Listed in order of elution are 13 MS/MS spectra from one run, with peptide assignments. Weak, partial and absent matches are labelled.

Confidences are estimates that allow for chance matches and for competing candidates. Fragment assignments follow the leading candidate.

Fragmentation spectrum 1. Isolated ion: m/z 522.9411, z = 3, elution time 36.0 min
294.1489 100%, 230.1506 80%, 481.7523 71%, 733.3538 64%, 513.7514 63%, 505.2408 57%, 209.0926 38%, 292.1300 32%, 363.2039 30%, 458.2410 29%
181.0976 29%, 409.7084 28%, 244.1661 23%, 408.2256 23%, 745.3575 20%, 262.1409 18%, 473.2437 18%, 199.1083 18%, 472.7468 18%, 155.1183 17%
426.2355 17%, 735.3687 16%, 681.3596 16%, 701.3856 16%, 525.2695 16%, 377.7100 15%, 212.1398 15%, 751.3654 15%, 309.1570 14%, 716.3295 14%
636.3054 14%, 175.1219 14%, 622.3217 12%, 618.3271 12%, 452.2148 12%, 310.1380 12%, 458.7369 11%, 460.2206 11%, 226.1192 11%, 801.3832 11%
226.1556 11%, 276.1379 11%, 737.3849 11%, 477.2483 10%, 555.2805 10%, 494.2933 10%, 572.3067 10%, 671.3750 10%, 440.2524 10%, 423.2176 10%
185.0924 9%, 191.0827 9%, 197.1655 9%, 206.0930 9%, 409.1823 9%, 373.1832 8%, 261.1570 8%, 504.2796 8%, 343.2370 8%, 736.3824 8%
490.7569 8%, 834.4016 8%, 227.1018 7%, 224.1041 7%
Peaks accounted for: no ion series assigned
Matches: not identified

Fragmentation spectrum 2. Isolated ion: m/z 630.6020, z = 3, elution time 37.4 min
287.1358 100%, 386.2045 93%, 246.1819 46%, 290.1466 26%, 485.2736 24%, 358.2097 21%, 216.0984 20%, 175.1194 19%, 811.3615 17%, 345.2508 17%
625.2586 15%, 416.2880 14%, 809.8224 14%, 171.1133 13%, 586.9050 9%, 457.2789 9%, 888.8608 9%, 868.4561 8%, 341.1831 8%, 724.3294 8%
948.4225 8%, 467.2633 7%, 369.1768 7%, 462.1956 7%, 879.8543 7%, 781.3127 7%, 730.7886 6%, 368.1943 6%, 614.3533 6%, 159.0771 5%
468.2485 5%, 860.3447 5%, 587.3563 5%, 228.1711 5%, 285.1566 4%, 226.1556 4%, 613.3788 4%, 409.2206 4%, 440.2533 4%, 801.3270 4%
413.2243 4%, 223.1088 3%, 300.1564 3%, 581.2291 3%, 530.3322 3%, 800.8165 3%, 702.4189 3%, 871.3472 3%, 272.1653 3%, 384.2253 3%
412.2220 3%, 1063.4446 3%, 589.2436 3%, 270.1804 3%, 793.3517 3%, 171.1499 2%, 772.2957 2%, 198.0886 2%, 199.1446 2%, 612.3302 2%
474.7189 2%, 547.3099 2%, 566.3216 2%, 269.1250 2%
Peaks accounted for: 175.12: y(1), 290.15: y(2), 462.20: y(4), 625.26: y(5), 724.33: y(6), 811.36: y(7), 948.42: y(8), 474.72: y(8)²⁺, 1063.44: y(9), 589.24: y(10)²⁺, 730.79: y(13)²⁺, 781.31: y(14)²⁺, 809.82: y(15)²⁺, 860.34: y(16)²⁺, 888.86: y(17)²⁺, 171.11: b(2), 272.17: b(3), 793.35: y(7)-H2O, 879.85: y(17)-H2O²⁺, 412.22: b(5)-H2O, 198.09: GTG-H2O internal, 216.10: GTG internal
Matches:
1. LGTGTD(-18.01)GENDHSVYGDDR, possible, 60%
2. LGTGTDGE(-18.01)NDHSVYGDDR, unlikely, 25%

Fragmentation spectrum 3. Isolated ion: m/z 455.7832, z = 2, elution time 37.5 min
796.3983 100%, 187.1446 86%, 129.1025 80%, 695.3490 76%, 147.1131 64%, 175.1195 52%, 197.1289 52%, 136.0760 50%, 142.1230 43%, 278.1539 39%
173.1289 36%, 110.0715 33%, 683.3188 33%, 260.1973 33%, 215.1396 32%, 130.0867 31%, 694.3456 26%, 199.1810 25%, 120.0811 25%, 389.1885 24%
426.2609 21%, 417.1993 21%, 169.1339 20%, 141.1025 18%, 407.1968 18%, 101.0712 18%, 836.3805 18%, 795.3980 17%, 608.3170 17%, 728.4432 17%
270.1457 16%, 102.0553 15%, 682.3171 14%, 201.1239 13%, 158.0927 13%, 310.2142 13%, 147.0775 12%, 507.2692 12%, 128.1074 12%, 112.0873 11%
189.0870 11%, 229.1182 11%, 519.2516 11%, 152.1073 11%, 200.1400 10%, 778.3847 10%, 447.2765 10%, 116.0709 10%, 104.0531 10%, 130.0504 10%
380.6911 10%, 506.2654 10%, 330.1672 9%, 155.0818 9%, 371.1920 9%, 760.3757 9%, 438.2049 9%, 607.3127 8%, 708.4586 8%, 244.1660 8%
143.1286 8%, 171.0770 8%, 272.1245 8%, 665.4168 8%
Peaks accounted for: 175.12: y(1), 728.44: y(8), 665.42: b(7), 158.09: y(1)-NH3, 447.28: p-NH3²⁺, 112.09: Imm-R-NH3
Matches:
1. (+26.02)-RGAAVIAAR, unlikely, 30%

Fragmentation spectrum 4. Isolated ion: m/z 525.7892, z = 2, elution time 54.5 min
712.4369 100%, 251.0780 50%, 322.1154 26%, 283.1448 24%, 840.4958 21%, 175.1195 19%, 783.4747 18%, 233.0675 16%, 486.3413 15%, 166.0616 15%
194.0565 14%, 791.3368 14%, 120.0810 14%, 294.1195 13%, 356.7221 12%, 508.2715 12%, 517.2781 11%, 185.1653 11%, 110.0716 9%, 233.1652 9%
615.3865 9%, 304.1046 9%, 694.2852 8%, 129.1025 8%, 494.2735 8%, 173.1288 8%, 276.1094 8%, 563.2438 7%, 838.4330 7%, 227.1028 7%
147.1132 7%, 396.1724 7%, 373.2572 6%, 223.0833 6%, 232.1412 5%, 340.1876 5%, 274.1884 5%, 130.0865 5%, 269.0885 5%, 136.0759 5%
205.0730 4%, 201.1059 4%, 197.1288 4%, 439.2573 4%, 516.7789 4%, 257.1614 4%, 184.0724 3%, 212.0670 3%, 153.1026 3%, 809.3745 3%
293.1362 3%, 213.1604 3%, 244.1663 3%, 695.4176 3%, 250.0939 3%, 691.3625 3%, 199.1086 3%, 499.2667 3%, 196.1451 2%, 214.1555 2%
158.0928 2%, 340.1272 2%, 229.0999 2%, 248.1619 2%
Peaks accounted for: 175.12: y(1), 274.19: y(2), 373.26: y(3), 486.34: y(4), 615.39: y(5), 712.44: y(6), 356.72: y(6)²⁺, 783.47: y(7), 840.50: y(8), 158.09: y(1)-NH3, 257.16: y(2)-NH3, 695.42: y(6)-NH3, 250.09: b(3)-H2O, 516.78: p-H2O²⁺, 517.28: p-NH3²⁺, 340.19: PEL internal, 439.26: PELV internal, 110.07: Imm-H
Matches:
1. GH(+15.99)GAPELVVR, likely, 75%

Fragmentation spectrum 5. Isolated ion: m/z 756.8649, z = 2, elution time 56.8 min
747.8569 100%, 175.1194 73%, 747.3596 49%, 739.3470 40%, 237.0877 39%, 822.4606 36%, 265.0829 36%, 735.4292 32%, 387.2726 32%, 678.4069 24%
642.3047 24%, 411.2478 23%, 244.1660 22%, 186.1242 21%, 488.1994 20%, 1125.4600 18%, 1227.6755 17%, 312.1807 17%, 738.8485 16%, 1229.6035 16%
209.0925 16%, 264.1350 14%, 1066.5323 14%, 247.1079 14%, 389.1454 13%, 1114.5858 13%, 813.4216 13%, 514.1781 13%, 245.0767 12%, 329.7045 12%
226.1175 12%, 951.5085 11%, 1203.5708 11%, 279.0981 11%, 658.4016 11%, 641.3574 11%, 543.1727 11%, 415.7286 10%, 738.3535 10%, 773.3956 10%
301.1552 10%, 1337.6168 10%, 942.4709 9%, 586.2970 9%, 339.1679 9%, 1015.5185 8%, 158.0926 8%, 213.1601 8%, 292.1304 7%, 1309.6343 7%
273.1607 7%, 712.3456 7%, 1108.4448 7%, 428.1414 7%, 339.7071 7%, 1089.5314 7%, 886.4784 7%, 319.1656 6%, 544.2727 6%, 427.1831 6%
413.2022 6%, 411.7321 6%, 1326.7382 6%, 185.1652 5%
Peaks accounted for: 175.12: y(1), 387.27: y(3), 658.40: y(5), 415.73: y(7)²⁺, 292.13: b(2), 1125.46: b(9), 1337.62: b(11), 158.09: y(1)-NH3, 813.42: y(7)-NH3, 942.47: y(8)-NH3, 1089.53: y(9)-NH3, 1203.57: y(10)-NH3, 389.15: b(3)-NH3, 1108.44: b(9)-NH3, 264.14: a(2), 747.36: p-H2O²⁺, 747.86: p-NH3²⁺
Matches:
1. QYNFEGDRDLVR isolated at M+1, likely, 75%

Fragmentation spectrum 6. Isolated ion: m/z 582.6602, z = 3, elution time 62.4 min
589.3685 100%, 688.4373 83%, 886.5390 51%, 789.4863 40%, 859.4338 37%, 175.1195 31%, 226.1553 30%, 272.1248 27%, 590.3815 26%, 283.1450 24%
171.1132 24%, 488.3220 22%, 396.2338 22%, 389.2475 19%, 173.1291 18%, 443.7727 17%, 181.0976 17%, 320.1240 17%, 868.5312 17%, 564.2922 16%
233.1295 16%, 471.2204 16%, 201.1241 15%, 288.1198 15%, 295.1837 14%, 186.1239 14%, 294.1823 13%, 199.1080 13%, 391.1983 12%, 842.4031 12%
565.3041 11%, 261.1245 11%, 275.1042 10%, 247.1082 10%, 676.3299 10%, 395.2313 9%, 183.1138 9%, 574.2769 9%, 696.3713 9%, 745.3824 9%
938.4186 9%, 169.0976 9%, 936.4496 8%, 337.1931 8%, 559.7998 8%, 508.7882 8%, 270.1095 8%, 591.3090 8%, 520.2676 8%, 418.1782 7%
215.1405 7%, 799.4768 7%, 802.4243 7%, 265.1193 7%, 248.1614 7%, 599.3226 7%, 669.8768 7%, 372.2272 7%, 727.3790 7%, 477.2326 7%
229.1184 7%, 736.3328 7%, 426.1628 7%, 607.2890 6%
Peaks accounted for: 175.12: y(1), 389.25: y(3), 488.32: y(4), 589.37: y(5), 688.44: y(6), 789.49: y(7), 886.54: y(8), 443.77: y(8)²⁺, 261.12: b(2), 859.43: b(8), 372.23: y(3)-NH3, 186.12: y(3)-H2O²⁺, 868.53: y(8)-H2O, 669.88: y(13)-H2O²⁺, 727.38: b(7)-H2O, 842.40: b(8)-NH3, 520.27: b(10)-H2O²⁺, 233.13: a(2), 171.11: PT-CO internal, 173.13: TV-CO internal, 181.10: PT-H2O internal, 183.11: TV-H2O internal, 199.11: PT internal, 201.12: TV internal, 215.14: TL internal, 226.16: PK internal, 471.22: PGTTN internal
Matches:
1. YPKPGTTNPTVTVTLR isolated at M+1, confident, 99%

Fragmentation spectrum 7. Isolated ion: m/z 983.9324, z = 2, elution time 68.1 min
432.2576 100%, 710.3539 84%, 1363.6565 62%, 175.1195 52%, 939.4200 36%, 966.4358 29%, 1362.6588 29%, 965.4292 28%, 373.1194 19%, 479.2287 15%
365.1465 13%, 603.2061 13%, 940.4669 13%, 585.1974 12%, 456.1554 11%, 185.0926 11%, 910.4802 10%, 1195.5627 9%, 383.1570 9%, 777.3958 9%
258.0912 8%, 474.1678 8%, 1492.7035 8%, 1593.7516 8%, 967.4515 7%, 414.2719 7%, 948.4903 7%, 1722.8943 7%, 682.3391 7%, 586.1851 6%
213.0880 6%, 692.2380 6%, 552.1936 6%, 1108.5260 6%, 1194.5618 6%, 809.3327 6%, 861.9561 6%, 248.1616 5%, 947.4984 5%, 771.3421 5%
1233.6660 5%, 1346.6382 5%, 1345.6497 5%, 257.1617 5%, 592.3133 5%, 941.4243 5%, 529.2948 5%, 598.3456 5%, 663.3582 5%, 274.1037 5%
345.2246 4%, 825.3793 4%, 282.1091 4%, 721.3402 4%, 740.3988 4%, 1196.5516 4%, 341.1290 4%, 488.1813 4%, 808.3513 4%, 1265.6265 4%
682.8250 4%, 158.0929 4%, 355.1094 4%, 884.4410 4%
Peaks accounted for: 248.16: y(2), 479.23: y(4), 592.31: y(5), 663.36: y(6), 777.40: y(7), 947.50: y(9), 1194.56: y(11), 1362.66: y(13), 213.09: b(2), 373.12: b(3), 474.17: b(4), 603.21: b(5), 355.11: b(3)-H2O, 456.16: b(4)-H2O, 585.20: b(5)-H2O, 185.09: a(2), 488.18: PC(+57.02)TE internal, 1195.56: y(11)+i, 1363.66: y(13)+i
Matches:
1. DPC(+57.02)TEPASC(+57.02)GINAIC(+57.02)ATK isolated at M+2, probable, 95%

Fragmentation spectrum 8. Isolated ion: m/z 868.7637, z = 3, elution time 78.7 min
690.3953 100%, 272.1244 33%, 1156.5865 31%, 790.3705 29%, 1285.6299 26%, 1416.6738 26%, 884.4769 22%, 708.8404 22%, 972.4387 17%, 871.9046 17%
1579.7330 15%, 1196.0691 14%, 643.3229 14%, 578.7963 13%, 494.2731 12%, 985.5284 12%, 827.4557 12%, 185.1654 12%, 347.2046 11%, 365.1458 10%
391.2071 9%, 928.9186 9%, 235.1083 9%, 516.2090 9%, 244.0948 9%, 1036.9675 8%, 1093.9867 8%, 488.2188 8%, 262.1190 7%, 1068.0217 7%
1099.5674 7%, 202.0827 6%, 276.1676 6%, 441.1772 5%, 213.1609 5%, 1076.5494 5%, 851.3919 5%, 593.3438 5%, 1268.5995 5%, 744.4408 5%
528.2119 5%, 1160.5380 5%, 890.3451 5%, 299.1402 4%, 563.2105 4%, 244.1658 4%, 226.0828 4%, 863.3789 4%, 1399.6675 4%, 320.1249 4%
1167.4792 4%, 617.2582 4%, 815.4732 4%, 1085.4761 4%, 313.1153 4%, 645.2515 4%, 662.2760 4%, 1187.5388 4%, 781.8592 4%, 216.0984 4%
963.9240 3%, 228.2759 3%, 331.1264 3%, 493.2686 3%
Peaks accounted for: 744.44: y(7), 815.47: y(8), 1076.55: y(10), 1160.54: y(21)²⁺, 1196.07: y(22)²⁺, 213.16: b(2), 1399.67: b(13), 1187.54: y(22)-NH3²⁺, 185.17: a(2)
Matches:
1. LVAGEGDNC(+57.02)RDVIQC(+57.02)TASGIQAIR isolated at M+1, probable, 90%

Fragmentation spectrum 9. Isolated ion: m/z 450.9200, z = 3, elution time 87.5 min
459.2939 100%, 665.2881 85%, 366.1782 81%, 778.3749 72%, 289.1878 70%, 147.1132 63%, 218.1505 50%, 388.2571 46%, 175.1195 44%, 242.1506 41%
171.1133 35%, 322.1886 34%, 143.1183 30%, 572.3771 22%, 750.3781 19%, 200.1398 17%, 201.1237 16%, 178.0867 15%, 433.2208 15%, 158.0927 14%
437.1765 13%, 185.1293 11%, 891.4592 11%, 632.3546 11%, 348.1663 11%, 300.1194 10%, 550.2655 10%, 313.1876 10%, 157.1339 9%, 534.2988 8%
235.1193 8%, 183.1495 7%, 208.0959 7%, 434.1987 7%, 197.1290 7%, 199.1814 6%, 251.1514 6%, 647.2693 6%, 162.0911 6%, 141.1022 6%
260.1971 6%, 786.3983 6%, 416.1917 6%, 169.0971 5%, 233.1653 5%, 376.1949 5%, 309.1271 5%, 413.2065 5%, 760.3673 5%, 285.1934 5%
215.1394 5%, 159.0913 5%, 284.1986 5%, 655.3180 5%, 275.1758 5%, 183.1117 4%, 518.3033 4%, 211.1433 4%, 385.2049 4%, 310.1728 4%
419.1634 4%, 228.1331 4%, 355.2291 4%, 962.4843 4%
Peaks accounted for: 147.11: y(1), 218.15: y(2), 289.19: y(3), 388.26: y(4), 459.29: y(5), 572.38: y(6), 366.18: b(3), 550.27: b(5), 665.29: b(6), 778.37: b(7), 891.46: b(8), 200.14: y(2)-H2O, 348.17: b(3)-H2O, 760.37: b(7)-H2O, 201.12: a(2), 750.38: a(7), 143.12: AV-CO internal, 157.13: LA-CO internal, 171.11: AV internal, 185.13: LA internal, 235.12: HP internal, 242.15: AVA internal, 251.15: IH internal, 284.20: LAV internal, 300.12: PSD internal, 313.19: AVAA internal, 413.21: PSDL internal, 437.18: HPSD internal
Matches:
1. DIHPSDLLAVAAK isolated at M+1, confident, 99%

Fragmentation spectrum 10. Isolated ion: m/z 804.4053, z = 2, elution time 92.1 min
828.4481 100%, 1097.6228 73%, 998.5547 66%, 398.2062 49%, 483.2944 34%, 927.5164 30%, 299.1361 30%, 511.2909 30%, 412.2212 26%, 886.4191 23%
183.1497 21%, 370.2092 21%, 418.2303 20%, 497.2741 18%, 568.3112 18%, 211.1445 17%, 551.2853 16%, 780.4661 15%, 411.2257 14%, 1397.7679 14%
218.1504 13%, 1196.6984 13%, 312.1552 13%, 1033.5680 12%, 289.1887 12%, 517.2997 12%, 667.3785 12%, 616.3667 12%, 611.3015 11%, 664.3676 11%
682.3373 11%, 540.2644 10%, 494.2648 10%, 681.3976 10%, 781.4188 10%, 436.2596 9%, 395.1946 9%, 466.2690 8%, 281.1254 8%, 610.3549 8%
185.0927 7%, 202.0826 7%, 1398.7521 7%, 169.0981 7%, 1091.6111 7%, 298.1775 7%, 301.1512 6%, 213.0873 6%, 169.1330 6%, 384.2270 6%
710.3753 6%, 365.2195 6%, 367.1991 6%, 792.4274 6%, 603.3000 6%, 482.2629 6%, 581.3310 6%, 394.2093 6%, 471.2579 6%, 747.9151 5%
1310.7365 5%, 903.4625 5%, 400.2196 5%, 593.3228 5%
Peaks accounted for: 218.15: y(2), 365.22: y(3), 436.26: y(4), 551.29: y(5), 664.37: y(6), 792.43: y(7), 1033.57: y(9), 903.46: y(8)-NH3
Matches:
1. DGSESVLQQLN(+0.98)AFAK, probable, 90%

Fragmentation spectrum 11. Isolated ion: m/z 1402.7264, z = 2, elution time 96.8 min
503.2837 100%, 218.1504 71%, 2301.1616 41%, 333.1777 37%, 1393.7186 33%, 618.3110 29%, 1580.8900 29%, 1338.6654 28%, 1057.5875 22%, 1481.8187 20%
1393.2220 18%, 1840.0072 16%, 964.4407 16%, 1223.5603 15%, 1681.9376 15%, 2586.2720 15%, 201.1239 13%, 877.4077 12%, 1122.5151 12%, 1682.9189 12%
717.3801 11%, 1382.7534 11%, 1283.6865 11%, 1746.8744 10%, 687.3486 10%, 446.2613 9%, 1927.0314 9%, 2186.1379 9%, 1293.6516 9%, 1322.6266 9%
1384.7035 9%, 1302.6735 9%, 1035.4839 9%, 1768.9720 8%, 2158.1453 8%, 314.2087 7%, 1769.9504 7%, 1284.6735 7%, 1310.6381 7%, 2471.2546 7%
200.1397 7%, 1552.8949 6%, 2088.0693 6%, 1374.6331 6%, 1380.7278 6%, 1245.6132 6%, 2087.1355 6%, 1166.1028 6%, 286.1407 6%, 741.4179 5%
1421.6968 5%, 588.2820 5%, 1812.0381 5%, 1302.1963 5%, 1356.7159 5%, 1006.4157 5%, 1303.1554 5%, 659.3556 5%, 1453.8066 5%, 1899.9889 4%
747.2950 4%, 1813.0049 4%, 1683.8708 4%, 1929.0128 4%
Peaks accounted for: 218.15: y(2), 333.18: y(3), 446.26: y(4), 503.28: y(5), 618.31: y(6), 717.38: y(7), 877.41: y(8), 964.44: y(9), 1035.48: y(10), 1122.52: y(11), 1223.56: y(12), 1322.63: y(13), 1421.70: y(14), 1746.87: y(17), 1245.61: y(24)²⁺, 201.12: b(2), 314.21: b(3), 588.28: b(6), 687.35: b(7), 1057.59: b(10), 1283.69: b(12), 1382.75: b(13), 1481.82: b(14), 741.42: b(14)²⁺, 1580.89: b(15), 1681.94: b(16), 1768.97: b(17), 1840.01: b(18), 1927.03: b(19), 2186.14: b(21), 2301.16: b(22), 2471.25: b(24), 2586.27: b(25), 1293.65: b(25)²⁺, 200.14: y(2)-H2O, 659.36: a(7), 1552.89: a(15), 2158.15: a(21), 1393.22: p-H2O²⁺, 1393.72: p-NH3²⁺, 286.14: DGL internal
Matches:
1. SLLC(+57.02)GGVITRPEVVVTSASC(+57.02)VDGLDAK isolated at M+1, confident, 99%

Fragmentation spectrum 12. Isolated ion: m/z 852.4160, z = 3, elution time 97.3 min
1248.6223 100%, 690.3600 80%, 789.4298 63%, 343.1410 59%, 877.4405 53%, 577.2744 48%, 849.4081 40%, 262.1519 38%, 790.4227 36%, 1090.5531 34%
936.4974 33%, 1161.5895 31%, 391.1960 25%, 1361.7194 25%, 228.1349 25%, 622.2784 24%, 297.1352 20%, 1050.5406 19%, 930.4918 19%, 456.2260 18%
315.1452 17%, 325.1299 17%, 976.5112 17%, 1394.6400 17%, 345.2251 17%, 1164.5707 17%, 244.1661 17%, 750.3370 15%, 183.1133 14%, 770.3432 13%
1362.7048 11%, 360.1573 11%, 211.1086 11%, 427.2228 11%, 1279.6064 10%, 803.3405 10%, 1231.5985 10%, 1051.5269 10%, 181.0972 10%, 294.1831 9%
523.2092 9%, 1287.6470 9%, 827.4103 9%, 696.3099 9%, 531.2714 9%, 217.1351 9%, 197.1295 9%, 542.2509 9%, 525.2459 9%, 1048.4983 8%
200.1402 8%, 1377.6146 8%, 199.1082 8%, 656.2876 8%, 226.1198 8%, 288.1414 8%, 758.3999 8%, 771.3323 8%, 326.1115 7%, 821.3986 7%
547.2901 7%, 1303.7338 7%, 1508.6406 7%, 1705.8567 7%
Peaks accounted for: 262.15: y(2), 391.20: y(3), 577.27: y(4), 690.36: y(5), 789.43: y(6), 936.50: y(7), 1050.54: y(8), 1279.61: y(10), 1394.64: y(11), 228.13: b(2), 750.34: b(6), 849.41: b(7), 1377.61: y(11)-NH3, 211.11: b(2)-NH3, 200.14: a(2), 427.22: PTLD internal, 523.21: PQHC(+57.02) internal, 542.25: PTLDD internal, 622.28: PQHC(+57.02)V internal, 656.29: PTLDDN internal
Matches:
1. LNPQHC(+57.02)VPTLDDNNFVLWESR isolated at M+1, confident, 99%

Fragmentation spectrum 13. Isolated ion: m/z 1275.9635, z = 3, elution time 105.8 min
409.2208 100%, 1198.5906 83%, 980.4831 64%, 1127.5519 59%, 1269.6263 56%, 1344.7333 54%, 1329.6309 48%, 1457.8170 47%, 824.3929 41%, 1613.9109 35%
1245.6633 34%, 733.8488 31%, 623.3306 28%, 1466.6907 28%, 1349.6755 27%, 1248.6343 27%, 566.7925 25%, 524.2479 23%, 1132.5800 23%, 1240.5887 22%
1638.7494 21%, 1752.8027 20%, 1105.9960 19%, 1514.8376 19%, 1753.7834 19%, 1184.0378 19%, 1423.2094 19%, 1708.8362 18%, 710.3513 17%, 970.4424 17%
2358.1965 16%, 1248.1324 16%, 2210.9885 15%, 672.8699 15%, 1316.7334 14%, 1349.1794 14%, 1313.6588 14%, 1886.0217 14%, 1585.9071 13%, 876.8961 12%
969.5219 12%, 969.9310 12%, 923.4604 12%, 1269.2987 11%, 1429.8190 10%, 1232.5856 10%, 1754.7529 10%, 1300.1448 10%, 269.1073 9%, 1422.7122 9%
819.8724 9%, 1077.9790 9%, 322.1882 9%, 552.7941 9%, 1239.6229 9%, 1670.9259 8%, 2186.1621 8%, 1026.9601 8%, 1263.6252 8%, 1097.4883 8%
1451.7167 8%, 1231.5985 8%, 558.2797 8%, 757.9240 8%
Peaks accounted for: 322.19: y(2), 409.22: y(3), 524.25: y(4), 710.35: y(6), 824.39: y(7), 923.46: y(8), 980.48: y(9), 1127.55: y(10), 1198.59: y(11), 1329.63: y(12), 1466.69: y(13), 733.85: y(13)²⁺, 1638.75: y(15), 819.87: y(15)²⁺, 876.90: y(16)²⁺, 969.93: y(17)²⁺, 1026.96: y(18)²⁺, 2210.99: y(20), 1106.00: y(20)²⁺, 1184.04: y(22)²⁺, 1240.59: y(23)²⁺, 969.52: b(8), 1132.58: b(9), 566.79: b(9)²⁺, 1245.66: b(10), 623.33: b(10)²⁺, 1344.73: b(11), 672.87: b(11)²⁺, 1457.82: b(12), 1514.84: b(13), 757.92: b(13)²⁺, 1613.91: b(14), 1670.93: b(15), 1886.02: b(17), 2186.16: b(19), 2358.20: b(21), 1248.13: b(22)²⁺, 1313.66: b(23)²⁺, 1349.18: b(24)²⁺, 1422.71: b(25)²⁺, 1097.49: y(20)-NH3²⁺, 558.28: b(9)-NH3²⁺, 1239.62: b(22)-NH3²⁺, 1316.73: a(11), 1429.82: a(12), 1585.91: a(14), 1269.30: p-H2O³⁺, 1269.63: p-NH3³⁺, 269.11: HM internal, 1248.63: b(22)²⁺+i, 1349.68: b(24)²⁺+i, 1423.21: b(25)²⁺+i
Matches:
1. ILNTERNQYLVLGVGTNWNGDHMAFGVNSVDSFR isolated at M+2, confident, 99%

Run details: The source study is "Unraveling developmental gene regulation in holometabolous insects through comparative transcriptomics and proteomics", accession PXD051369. The sample was obtained from Bombyx mori. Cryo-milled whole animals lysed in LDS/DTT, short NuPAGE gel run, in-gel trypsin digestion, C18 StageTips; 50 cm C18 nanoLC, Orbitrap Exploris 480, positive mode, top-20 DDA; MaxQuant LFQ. The sample: material: whole animal; time: pupa, day 3 post-pupation; stage: pupa. Peptides were generated by digestion with trypsin. Instrument and fragmentation method: Orbitrap Exploris 480, HCD.